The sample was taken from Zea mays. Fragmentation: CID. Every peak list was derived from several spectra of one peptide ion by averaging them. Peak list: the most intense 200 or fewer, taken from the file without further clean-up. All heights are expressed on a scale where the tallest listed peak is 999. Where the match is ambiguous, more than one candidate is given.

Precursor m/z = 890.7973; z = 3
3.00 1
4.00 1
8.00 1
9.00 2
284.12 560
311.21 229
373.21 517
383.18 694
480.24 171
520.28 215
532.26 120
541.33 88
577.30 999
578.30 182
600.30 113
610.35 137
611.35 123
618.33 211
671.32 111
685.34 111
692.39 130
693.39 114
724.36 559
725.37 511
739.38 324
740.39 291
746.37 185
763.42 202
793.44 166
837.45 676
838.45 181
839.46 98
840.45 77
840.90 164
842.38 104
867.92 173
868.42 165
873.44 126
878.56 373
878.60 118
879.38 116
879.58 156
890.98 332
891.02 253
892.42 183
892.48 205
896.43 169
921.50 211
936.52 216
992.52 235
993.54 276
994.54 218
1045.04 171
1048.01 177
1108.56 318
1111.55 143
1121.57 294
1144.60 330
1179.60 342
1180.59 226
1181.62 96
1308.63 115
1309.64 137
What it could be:
1. DPAVPVIASAAELQEADGVLFGFPTR: high, 99%
Mods: none | Elemental formula: C121H188N30O38 | Theoretical neutral mass: 2669.3701 Da | Share of listed intensity explained: 62% | Order not fixed by the main ion series: D1-A3, V6-I7, S9-A10, L13-Q14, P24-R26
Peak labels:
- b3, 284.12
- y3, 373.21
- b4, 383.18
- b5, 480.24
- y4, 520.28
- y5, 577.30
- y5 iso1, 578.30
- b7, 692.39
- b7 iso1, 693.39
- y6, 724.36
- y6 iso1, 725.37
- b8, 763.42
- y7, 837.45
- y7 iso1, 838.45
- y7 iso2, 839.46
- y7 iso3, 840.45
- b10, 921.50
- y8, 936.52
- b11, 992.52
- y9, 993.54
- y9 iso1, 994.54
- y10, 1108.56
- b12, 1121.57
- y22²⁺, 1144.60
- y11, 1179.60
- y11 iso1, 1180.59
- y12, 1308.63
- y12 iso1, 1309.64